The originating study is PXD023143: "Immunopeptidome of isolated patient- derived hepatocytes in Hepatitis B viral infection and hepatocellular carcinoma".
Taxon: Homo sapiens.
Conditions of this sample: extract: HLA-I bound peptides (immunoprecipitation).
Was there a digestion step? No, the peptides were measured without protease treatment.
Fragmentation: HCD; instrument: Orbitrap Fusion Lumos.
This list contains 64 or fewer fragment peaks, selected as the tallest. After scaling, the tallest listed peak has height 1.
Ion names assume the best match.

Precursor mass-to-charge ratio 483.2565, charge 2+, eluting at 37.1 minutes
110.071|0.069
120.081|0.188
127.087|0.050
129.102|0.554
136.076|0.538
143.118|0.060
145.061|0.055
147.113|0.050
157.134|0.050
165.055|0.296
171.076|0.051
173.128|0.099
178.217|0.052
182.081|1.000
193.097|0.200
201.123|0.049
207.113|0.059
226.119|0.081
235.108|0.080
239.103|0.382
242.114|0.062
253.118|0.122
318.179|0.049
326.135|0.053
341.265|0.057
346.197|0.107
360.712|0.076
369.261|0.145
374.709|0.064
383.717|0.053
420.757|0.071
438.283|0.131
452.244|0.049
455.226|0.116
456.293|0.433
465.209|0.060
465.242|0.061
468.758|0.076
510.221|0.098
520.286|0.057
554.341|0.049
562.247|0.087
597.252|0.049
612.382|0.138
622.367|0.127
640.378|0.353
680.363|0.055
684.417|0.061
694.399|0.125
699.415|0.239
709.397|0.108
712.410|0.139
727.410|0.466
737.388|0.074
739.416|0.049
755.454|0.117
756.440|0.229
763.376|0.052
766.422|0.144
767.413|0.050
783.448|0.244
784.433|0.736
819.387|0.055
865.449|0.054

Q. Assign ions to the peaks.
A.
182.08 y1+
784.43 b8+
136.08 imm Y
727.41 b7+
456.29 b4+
239.10 y2+
640.38 b6+
699.42 a7+
756.44 a8+
369.26 b3+
766.42 b8-H2O+
612.38 a6+
438.28 b4-H2O+
622.37 b6-H2O+
709.40 b7-H2O+
173.13 IS-CO internal
510.22 y5+
341.27 a3+
145.06 SG internal
326.14 y3+
383.72 b8-H2O++
201.12 IS internal
597.25 y6+

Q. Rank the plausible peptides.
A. RVISPSSGY 99%

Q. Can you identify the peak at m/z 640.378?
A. Ion: b6+. m/z: 640.378. Corresponds to the first 6 residues (RVISPS), charge 1+.

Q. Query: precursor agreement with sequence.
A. The calculated m/z is 483.2562, so the error is +0.7 ppm.